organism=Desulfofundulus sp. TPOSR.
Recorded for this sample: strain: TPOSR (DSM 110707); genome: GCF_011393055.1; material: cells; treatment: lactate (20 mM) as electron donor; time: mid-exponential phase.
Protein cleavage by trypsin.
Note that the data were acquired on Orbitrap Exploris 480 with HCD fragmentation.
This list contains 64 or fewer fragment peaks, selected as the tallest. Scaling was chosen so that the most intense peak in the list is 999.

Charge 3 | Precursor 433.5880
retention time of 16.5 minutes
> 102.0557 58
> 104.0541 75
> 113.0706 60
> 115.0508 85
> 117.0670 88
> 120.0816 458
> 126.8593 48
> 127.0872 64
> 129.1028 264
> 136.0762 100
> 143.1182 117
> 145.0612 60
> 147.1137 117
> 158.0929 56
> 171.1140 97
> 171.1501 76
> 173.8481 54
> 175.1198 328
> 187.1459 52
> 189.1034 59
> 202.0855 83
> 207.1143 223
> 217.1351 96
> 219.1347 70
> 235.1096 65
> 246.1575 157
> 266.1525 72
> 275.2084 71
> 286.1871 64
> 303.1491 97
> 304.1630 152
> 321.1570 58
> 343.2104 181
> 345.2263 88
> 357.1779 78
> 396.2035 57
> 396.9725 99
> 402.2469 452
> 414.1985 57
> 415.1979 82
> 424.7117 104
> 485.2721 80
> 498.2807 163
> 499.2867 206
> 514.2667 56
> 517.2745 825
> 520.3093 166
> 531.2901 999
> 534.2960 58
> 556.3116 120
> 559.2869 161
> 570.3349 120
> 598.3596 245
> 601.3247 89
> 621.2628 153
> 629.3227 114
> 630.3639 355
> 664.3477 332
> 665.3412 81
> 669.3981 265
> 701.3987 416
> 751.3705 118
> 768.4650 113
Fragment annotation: {"immonium E": 102.0557, "y1-NH3+": 158.0929, "y1+": 175.1198, "y4++": 266.1525, "y2+": 304.1630, "internal VQE": 357.1779, "y3-NH3+": 415.1979, "b5+": 499.2867, "y4-NH3+": 514.2667, "y4+": 531.2901, "b6+": 598.3596, "y5+": 630.3639, "b7+": 669.3981, "y6+": 701.3987, "b8+": 768.4650}
Top candidate: LKDAAVAVVQER
How sure: confident
Modifications: none | Monoisotopic mass: 1297.7354 Da | Error: +5.2 ppm | Matched intensity: 35% | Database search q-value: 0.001 | Source protein: Formiminotetrahydrofolate cyclodeaminase (SAMN02745219_02209, A0A1M6I5P9) | Order not shown by the fragments: L1-A5, V9-Q10
Probably mixed in: GRVNAMITDPAR (3+), giving y2+ 246.1575, y3+ 343.2104, b5+ 498.2807, y5+ 559.2869, b6+ 629.3227